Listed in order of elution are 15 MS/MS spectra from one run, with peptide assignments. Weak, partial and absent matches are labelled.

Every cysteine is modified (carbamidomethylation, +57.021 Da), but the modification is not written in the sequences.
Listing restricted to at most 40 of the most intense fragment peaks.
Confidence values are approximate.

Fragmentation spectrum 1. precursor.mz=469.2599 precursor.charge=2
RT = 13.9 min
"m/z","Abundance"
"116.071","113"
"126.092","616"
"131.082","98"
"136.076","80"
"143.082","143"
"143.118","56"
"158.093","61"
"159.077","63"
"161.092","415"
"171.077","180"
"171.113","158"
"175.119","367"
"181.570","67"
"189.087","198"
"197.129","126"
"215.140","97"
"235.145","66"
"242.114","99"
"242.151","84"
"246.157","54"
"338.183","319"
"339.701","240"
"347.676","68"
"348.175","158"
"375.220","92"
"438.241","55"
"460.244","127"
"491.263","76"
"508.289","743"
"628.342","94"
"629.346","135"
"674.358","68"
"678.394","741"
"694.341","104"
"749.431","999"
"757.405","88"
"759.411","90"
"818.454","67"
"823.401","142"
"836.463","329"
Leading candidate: TSAK(+42.01)K(+42.01)YR (confidence 90%)
Mass error: +2.5 ppm; Share of listed intensity explained: 75%
Interpreted peaks:
y5: 749.431
y3: 508.289
y4: 678.394
imm K(ac)-NH3: 126.092
a2: 161.092
y1: 175.119
y6: 836.463
y2: 338.183
y4++: 339.701
b2: 189.087
b2-H2O: 171.077
b3-H2O: 242.114
int(SA-CO): 131.082
y5++: 375.220
int(AK(+42.01)): 242.151
imm Y: 136.076
y3-NH3: 491.263
y6-H2O: 818.454
int(SA): 159.077
y1-NH3: 158.093
imm K(ac): 143.118

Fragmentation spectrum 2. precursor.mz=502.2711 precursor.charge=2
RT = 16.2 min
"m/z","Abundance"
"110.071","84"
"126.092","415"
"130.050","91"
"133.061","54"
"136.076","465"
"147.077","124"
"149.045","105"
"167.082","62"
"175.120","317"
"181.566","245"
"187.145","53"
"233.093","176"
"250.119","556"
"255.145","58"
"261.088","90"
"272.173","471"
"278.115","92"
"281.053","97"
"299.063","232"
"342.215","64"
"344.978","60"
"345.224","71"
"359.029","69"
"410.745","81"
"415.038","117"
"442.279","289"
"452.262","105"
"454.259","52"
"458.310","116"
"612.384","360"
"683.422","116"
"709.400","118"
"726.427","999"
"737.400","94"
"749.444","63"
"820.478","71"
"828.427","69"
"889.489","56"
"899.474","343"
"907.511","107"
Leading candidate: NYNK(+42.01)K(+42.01)PR (confidence 90%)
Mass error: +3.0 ppm; Share of listed intensity explained: 59%
Interpreted peaks:
y5: 726.427
a2: 250.119
y2: 272.173
imm Y: 136.076
imm K(ac)-NH3: 126.092
y4: 612.384
y1: 175.120
y3: 442.279
y5-NH3: 709.400
b2: 278.115
b2-NH3: 261.088
y2-NH3: 255.145
y6: 889.489

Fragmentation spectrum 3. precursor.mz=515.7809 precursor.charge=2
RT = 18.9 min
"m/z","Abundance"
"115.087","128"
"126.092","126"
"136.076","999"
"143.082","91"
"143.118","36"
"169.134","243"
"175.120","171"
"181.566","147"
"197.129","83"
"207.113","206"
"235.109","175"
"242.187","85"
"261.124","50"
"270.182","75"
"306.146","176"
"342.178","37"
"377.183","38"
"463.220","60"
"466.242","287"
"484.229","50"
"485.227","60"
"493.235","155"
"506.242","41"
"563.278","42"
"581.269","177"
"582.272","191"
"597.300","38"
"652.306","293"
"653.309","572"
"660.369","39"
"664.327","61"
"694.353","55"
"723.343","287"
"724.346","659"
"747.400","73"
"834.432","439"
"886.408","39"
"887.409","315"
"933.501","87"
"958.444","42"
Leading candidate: PVSSSTLPSR (confidence 99%)
Mass error: +1.7 ppm; Share of listed intensity explained: 17%
Interpreted peaks:
y8: 834.432
a2: 169.134
y1: 175.120
y9: 933.501
b2: 197.129
y7: 747.400
y6: 660.369
y3-NH3: 342.178

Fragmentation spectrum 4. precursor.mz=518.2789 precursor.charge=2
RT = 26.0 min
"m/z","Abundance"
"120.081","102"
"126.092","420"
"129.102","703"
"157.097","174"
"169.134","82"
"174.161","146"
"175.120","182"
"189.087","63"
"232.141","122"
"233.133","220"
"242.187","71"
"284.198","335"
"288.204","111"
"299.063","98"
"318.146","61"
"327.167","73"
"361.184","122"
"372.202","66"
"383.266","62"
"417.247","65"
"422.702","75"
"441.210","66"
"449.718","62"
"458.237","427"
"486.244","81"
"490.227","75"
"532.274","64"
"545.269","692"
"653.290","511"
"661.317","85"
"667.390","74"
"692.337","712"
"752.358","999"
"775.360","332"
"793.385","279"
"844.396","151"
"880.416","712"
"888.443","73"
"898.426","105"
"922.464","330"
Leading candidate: IK(+42.01)VYEGER (confidence 99%)
Mass error: +3.5 ppm; Share of listed intensity explained: 34%; Termini: one end was not made by the enzyme
Interpreted peaks:
y6: 752.358
y5: 653.290
imm K(ac)-NH3: 126.092
b2: 284.198
y7: 922.464
y1: 175.120
y3: 361.184
y4: 490.227
b3: 383.266
y5-H2O++: 318.146

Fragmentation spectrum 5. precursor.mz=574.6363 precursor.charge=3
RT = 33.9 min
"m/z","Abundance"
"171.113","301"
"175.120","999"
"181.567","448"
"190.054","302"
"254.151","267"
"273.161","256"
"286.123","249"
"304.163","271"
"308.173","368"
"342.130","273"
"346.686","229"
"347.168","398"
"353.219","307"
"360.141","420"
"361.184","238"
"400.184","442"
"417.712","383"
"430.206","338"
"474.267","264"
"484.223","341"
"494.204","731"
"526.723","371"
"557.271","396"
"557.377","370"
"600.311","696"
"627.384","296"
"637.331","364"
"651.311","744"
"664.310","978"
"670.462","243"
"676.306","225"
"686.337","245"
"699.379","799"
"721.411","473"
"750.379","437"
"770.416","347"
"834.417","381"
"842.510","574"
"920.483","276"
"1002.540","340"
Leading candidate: K(+42.01)HFQHCGDIVK(+42.01)IR (confidence 90%)
Mass error: +2.3 ppm; Share of listed intensity explained: 20%
Interpreted peaks:
y1: 175.120
y7: 842.510
b8++: 526.723
y4: 557.377
b2: 308.173
y8: 1002.540
y5: 670.462

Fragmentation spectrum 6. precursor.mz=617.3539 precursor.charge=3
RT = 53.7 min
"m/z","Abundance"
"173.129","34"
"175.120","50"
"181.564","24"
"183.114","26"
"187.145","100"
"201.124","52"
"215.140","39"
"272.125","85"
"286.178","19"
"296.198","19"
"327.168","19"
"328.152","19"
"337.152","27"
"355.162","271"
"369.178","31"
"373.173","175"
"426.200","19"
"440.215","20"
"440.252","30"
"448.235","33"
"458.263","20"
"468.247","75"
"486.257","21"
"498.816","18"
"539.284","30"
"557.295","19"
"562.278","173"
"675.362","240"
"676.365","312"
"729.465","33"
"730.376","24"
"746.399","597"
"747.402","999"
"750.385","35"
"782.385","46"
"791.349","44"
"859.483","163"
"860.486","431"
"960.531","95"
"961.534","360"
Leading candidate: no reliable match

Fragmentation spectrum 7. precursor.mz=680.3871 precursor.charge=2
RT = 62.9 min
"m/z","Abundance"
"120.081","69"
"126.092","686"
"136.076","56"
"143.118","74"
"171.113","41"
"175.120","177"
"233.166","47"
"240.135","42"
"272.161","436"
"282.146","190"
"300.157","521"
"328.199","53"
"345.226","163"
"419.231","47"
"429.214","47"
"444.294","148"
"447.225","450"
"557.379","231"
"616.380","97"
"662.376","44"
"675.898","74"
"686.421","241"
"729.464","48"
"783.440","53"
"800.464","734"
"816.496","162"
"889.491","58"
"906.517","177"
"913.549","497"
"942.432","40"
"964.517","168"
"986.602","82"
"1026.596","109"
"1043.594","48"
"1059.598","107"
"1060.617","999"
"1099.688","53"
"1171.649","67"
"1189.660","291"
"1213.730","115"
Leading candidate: K(+42.01)EFLNELVK(+42.01)R (confidence 90%)
Mass error: +2.8 ppm; Share of listed intensity explained: 80%
Interpreted peaks:
y8: 1060.617
y6: 800.464
imm K(ac)-NH3: 126.092
b2: 300.157
y7: 913.549
b3: 447.225
a2: 272.161
y9: 1189.660
y5: 686.421
y4: 557.379
b2-H2O: 282.146
y1: 175.120
y2: 345.226
y3: 444.294
a1: 143.118
imm F: 120.081
y9-H2O: 1171.649
y6-NH3: 783.440
y2-NH3: 328.199
y8-NH3: 1043.594
a3: 419.231
b3-H2O: 429.214

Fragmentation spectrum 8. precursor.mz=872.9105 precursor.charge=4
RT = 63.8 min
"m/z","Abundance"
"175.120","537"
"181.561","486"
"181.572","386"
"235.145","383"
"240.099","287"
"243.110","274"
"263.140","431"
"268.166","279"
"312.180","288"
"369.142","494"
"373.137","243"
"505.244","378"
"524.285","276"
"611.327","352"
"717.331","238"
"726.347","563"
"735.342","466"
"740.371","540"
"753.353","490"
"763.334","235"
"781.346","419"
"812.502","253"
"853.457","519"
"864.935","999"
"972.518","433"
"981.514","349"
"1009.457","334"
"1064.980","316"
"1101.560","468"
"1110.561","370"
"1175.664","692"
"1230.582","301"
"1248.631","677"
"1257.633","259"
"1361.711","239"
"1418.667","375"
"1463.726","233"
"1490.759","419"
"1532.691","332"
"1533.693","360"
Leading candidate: YVNQPK(+42.01)ANASDIQDEQLDCFEQLEEK(+42.01)HR (confidence 30%)
Interpreted peaks:
y5: 740.371
y1: 175.120
y6: 853.457
b2: 263.140
a2: 235.145
b4: 505.244
y8: 1110.561
y11 iso1: 1533.693
y4: 611.327
y7: 981.514
y15++: 1009.457
y11: 1532.691
y16-NH3++: 1064.980
b11: 1230.582
y2: 312.180
int(PK(+42.01)ANA): 524.285
y9: 1257.633
int(QDE): 373.137

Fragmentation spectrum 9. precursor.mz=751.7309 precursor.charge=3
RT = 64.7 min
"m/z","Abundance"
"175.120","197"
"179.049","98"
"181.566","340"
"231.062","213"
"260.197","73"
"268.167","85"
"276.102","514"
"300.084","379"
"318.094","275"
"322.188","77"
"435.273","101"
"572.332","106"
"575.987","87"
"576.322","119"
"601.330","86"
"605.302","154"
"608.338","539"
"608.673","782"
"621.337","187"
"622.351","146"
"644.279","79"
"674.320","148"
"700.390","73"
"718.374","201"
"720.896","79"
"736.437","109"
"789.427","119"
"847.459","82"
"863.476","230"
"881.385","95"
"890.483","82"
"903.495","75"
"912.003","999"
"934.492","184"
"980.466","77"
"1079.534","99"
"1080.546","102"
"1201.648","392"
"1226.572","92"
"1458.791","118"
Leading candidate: DDSLPPK(+42.01)SK(+42.01)PK(+42.01)SFQHIFR (confidence 90%)
Mass error: +5.3 ppm; Share of listed intensity explained: 47%
Interpreted peaks:
y14++: 912.003
y9: 1201.648
b3-H2O: 300.084
b3: 318.094
y13++: 863.476
b2: 231.062
y1: 175.120
y7: 934.492
y11: 1458.791
y4: 572.332
y3: 435.273
y9++: 601.330
int(PK(+42.01)): 268.167
y6: 847.459
y11-H2O++: 720.896
y2: 322.188
y14-NH3++: 903.495
y5: 700.390

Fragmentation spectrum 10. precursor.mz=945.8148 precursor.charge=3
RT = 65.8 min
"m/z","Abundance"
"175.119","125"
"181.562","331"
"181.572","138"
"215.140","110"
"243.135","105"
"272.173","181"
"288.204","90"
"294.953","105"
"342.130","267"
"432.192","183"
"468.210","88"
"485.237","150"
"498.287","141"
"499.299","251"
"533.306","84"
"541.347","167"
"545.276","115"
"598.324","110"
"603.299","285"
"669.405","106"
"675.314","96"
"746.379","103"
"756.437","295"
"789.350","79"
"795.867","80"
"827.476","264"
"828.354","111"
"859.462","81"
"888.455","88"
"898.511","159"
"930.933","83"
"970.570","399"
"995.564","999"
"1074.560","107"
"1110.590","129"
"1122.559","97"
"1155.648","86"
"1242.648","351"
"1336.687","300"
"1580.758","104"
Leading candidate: ALDNALINM(+15.99)K(+42.01)IEDPEDPAASK(+42.01)GK(+42.01)PR (confidence 90%)
Mass error: +3.7 ppm; Share of listed intensity explained: 59%
Interpreted peaks:
y9: 995.564
y12: 1336.687
y6: 756.437
int(EDP): 342.130
y7: 827.476
y4: 499.299
int(NM(+15.99)K(+42.01)): 432.192
y2: 272.173
y8: 898.511
b5: 485.237
y9++: 498.287
y10: 1110.590
y1: 175.119
int(INM(+15.99)K(+42.01)): 545.276
int(IE-CO): 215.140
b6: 598.324
y5: 669.405
int(IE): 243.135
y14: 1580.758
b5-NH3: 468.210

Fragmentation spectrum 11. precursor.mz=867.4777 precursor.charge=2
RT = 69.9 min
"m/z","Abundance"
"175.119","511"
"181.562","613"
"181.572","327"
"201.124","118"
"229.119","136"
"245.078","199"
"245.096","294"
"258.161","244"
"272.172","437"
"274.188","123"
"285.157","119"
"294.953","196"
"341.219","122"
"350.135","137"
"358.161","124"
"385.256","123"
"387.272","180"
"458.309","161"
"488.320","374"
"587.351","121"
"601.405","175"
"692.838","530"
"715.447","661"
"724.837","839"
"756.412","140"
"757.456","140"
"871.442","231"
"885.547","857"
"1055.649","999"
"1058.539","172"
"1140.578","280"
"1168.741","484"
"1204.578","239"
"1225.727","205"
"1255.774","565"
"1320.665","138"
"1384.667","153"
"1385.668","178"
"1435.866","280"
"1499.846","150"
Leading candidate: FSDESLK(+42.01)K(+42.01)NLTLVR (confidence 90%)
Mass error: +2.8 ppm; Share of listed intensity explained: 48%
Interpreted peaks:
y8: 1055.649
y7: 885.547
y6: 715.447
y10: 1255.774
y1: 175.119
y9: 1168.741
y4: 488.320
int(DE): 245.078
y3: 387.272
y5: 601.405
y12: 1499.846
b3: 350.135
y2: 274.188
int(K(+42.01)K(+42.01)): 341.219
int(K(+42.01)N): 285.157
int(SL): 201.124

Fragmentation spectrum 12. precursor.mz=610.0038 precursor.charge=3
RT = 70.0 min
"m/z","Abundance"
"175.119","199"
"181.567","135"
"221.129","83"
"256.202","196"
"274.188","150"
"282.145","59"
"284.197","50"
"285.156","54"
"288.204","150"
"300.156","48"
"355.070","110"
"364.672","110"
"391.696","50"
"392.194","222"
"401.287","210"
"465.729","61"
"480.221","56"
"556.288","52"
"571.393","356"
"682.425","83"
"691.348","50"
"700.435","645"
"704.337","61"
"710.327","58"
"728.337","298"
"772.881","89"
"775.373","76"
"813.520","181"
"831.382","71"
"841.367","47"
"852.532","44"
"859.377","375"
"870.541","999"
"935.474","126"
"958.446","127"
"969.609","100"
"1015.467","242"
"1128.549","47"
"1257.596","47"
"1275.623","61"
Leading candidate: TFK(+42.01)HGDMVGLEK(+42.01)LIR (confidence 90%)
Mass error: +10.0 ppm; Share of listed intensity explained: 80%
Interpreted peaks:
y7: 870.541
y5: 700.435
b7: 859.377
y4: 571.393
b6: 728.337
b9: 1015.467
y3: 401.287
y1: 175.119
int(K(+42.01)L-CO): 256.202
y6: 813.520
y2: 288.204
b8: 958.446
b6++: 364.672
y8: 969.609
a2: 221.129
y5-H2O: 682.425
a7: 831.382
int(EK(+42.01)-H2O): 282.145
b6-H2O: 710.327
int(K(+42.01)HGD): 480.221
b4: 556.288
int(K(+42.01)L): 284.197
int(EK(+42.01)): 300.156
b11: 1257.596
b10: 1128.549
b7-H2O: 841.367
y7-H2O: 852.532

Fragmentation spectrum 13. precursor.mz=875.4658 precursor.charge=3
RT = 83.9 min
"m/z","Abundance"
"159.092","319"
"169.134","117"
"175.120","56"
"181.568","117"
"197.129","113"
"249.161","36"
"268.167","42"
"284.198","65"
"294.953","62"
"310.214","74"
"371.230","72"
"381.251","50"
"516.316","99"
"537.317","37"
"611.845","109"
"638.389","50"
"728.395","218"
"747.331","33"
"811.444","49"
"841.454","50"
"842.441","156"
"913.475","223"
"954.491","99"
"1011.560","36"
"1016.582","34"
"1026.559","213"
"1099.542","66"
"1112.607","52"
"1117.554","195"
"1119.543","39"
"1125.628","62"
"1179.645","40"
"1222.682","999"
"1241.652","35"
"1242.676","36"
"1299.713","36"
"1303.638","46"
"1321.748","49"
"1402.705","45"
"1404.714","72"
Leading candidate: IK(+42.01)SPK(+42.01)GSDGYWVPVLANPDIVER (confidence 80%)
Interpreted peaks:
y11: 1222.682
imm W: 159.092
y8: 913.475
y6: 728.395
y9: 1026.559
b10: 1117.554
y7: 842.441
int(VP-CO): 169.134
int(VP): 197.129
y11++: 611.845
b9: 954.491
y4: 516.316
int(PVL): 310.214
b3: 371.230
b10-H2O: 1099.542
b2: 284.198
y10: 1125.628
y1: 175.120
int(PVLA): 381.251
b5: 638.389
y12: 1321.748
b11: 1303.638
b12: 1402.705
int(PK(+42.01)): 268.167

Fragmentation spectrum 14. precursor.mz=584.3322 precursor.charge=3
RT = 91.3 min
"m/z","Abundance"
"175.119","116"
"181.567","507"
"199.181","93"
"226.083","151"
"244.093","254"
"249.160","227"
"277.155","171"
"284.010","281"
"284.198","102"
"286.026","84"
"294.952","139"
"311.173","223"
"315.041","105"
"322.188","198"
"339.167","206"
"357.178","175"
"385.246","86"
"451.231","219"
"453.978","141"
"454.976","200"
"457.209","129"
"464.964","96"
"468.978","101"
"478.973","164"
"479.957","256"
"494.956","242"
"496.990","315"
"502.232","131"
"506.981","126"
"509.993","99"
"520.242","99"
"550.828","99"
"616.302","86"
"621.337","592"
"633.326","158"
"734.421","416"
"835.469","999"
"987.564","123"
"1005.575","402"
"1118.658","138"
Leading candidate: ENLYIIK(+42.01)TLK(+42.01)EFR (confidence 90%)
Mass error: +4.7 ppm; Share of listed intensity explained: 64%
Interpreted peaks:
y6: 835.469
y4: 621.337
y5: 734.421
y7: 1005.575
b2: 244.093
int(LY-CO): 249.160
y4++: 311.173
y3: 451.231
b3-H2O: 339.167
y2: 322.188
b3: 357.178
int(LY): 277.155
b5: 633.326
b2-H2O: 226.083
y8: 1118.658
b4-H2O: 502.232
y7-H2O: 987.564
y1: 175.119
int(IK(+42.01)): 284.198
y8-H2O++: 550.828
b4: 520.242
b5-NH3: 616.302
int(IK(+42.01)T): 385.246

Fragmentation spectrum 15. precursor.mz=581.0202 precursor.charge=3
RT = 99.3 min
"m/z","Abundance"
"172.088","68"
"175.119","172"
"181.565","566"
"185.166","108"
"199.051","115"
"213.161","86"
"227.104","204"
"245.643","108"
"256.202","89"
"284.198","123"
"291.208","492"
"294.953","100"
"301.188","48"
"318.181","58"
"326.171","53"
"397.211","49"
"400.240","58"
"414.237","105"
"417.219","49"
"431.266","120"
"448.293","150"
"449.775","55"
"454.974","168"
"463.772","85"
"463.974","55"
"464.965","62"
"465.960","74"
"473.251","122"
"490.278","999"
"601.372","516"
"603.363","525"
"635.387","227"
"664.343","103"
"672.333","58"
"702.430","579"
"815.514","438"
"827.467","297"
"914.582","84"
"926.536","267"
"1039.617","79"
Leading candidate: K(+42.01)LFK(+42.01)PEVLVLPFAR (confidence 85%)
Mass error: +2.8 ppm; Share of listed intensity explained: 69%
Interpreted peaks:
y4: 490.278
y6: 702.430
y5: 603.363
b4: 601.372
y7: 815.514
b6: 827.467
b7: 926.536
int(PE): 227.104
y1: 175.119
b2: 284.198
y4-NH3: 473.251
b3: 431.266
y4++: 245.643
int(VL-CO): 185.166
b6++: 414.237
a2: 256.202
int(VL): 213.161
b7++: 463.772
y8: 914.582
b8: 1039.617
int(FK(+42.01)): 318.181
int(PEV): 326.171
int(K(+42.01)PE): 397.211
b4++: 301.188

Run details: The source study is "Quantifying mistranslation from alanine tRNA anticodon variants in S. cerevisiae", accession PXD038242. Organism: Saccharomyces cerevisiae. The sample: material: cells; medium: medium lacking leucine and uracil. The digesting enzyme was trypsin. Mass spectrometer: Orbitrap Eclipse. Fragmentation method: HCD.